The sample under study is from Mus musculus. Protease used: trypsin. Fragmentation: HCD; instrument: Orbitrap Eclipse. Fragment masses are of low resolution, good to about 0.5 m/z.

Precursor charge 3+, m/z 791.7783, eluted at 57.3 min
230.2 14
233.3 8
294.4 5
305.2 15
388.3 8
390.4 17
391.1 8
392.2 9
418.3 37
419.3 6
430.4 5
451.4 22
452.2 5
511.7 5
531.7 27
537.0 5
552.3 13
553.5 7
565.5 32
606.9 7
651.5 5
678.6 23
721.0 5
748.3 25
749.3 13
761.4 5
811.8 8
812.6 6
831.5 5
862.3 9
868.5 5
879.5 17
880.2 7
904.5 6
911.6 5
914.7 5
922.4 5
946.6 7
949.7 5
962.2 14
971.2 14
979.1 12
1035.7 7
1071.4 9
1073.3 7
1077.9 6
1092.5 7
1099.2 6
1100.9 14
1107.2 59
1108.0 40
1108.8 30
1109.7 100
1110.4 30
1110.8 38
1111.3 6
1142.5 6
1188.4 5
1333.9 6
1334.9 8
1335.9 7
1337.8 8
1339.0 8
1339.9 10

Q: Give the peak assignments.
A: 390.4 = a1 | 418.3 = b1 | 419.3 = b1 iso1 | 451.4 = y1 | 452.2 = y1 iso1 | 531.7 = b2 | 552.3 = b7++ | 565.5 = y2 | 678.6 = b3 | 748.3 = b10++ | 879.5 = y4 | 962.2 = b13++

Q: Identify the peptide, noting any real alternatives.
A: [TMTpro]-ILFPGRDYIDQWNK[TMTpro]
Assignment confidence: very strong

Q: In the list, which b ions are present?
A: b1, b2, b3, b7, b10 and b13.